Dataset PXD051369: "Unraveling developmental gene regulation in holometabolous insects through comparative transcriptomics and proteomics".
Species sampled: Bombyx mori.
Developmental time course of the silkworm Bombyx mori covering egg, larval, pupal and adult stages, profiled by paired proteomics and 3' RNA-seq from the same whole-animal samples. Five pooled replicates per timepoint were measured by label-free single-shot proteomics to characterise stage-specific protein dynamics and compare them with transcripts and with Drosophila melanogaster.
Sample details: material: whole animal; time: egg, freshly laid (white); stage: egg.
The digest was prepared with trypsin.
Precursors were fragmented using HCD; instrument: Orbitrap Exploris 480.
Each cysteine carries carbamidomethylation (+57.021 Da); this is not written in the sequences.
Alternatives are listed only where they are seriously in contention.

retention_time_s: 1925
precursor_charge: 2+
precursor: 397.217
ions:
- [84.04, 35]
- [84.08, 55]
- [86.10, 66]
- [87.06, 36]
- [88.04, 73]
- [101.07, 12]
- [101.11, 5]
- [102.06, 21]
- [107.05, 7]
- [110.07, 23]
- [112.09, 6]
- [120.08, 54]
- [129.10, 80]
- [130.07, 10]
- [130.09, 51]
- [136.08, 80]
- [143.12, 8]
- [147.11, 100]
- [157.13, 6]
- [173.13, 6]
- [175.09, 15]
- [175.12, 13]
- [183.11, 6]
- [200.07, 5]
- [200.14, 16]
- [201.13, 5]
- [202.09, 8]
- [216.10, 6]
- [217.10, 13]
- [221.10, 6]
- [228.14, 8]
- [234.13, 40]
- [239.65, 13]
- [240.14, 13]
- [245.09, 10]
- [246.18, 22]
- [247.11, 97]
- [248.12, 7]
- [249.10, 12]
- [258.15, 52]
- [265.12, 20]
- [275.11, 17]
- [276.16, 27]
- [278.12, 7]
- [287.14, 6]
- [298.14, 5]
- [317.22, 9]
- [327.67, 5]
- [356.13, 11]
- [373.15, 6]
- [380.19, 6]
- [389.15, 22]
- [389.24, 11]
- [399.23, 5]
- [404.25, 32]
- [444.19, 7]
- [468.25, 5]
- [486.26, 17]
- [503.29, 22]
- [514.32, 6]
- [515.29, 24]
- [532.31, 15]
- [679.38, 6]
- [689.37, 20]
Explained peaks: 147.11 is y1, 129.10 is y1-H2O, 84.08 is imm. K-NH3, 120.08 is imm. F, 258.15 is y5-NH3++, 130.09 is y1-NH3, 234.13 is a2, 87.06 is a1, 84.04 is imm. Q-NH3, 404.25 is y4, 515.29 is y5-NH3, 246.18 is y2, 532.31 is y5, 101.07 is imm. Q, 245.09 is b2-NH3, 317.22 is y3, 287.14 is internal QSA, 679.38 is y6, 373.15 is b3-NH3, 101.11 is imm. K
Sequences that fit:
1. NFQSAVK: 99%
PTMs: none; Monoisotopic mass: 792.4130 Da; Matched intensity: 46%; Bonds covered: 6 of 6; Taxon: Bombyx mori; Order not fixed by the main ion series: none